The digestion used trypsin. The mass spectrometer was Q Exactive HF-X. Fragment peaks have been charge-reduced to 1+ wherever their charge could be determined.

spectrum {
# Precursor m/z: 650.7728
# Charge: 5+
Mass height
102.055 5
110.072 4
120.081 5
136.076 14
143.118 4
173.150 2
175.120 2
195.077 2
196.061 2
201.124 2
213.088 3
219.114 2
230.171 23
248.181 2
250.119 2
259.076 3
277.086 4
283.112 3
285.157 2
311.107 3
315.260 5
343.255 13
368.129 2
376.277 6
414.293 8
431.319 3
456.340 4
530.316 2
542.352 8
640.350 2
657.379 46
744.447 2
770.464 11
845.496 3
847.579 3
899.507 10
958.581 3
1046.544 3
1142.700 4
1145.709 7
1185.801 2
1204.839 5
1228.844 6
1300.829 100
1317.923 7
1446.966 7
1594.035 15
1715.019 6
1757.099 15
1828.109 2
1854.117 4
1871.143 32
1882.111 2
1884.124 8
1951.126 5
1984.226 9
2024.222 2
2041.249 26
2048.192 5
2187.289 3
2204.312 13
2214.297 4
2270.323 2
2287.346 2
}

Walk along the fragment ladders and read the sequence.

Precursor neutral mass is 3248.828 Da (m/z 650.7728, charge state 5+).

y series, C-terminal residue first, counted from water plus a proton (19.018):
y1 376.277: +357.259 = K(+229.16)
y3 847.579: +471.302 = tentatively K(+229.16) + N, order unknown
y4 1204.839: +357.260 = K(+229.16)
y5 1317.923: +113.084 = L/I
y6 1446.966: +129.043 = E
y7 1594.035: +147.069 = F
y8 1757.099: +163.064 = Y
y9 1871.143: +114.044 = N
y10 1984.226: +113.083 = L/I
y11 2041.249: +57.023 = G
y12 2204.312: +163.063 = Y
From the last y ion to the intact peptide (MH+): 1045.52 = an unread stretch

b fragments, read from the N-terminus, starting with one proton (1.007):
b1 343.255: +342.248 = L/I with the terminal +229.16
b2 414.293: +71.038 = A
b3 542.352: +128.059 = Q
b4 657.379: +115.027 = D
b5 770.464: +113.085 = L/I
b6 899.507: +129.043 = E
b7 1046.544: +147.037 = M(+15.99)

Together the steps give [+229.1629]-LAQDLEM[+15.9949]YGLNYFELK[+229.1629]{471.302}K[+229.1629], with each open stretch written as its mass. I and L are not distinguished.

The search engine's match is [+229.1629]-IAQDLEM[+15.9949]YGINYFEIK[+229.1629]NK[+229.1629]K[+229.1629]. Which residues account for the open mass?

NK[+229.1629] accounts for the 471.302 gap (calc. 471.301).
The whole peptide comes to 3248.829 Da, against 3248.828 measured.

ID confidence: 99%
Interpreted peaks: b4 (657.379), y9 (1871.143), y11 (2041.249), tag ion (230.171), y8 (1757.099), y7 (1594.035), immonium Y (136.076), b1 (343.255), y12 (2204.312), b5 (770.464), b6 (899.507), y10 (1984.226), b3 (542.352), b2 (414.293), y5 (1317.923), y6 (1446.966), y1 (376.277), immonium F (120.081), a1 (315.260), immonium E (102.055), y4 (1204.839), y9-NH3 (1854.117), internal EM[+15.9949] (277.086), internal M[+15.9949]Y-CO (283.112), internal EM[+15.9949]-H2O (259.076), y12-NH3 (2187.289), internal M[+15.9949]Y (311.107), b7 (1046.544), y3 (847.579), y11-NH3 (2024.222), y13-CH4SO (2287.346), internal GIN (285.157), b4-NH3 (640.350), internal M[+15.9949]YG (368.129)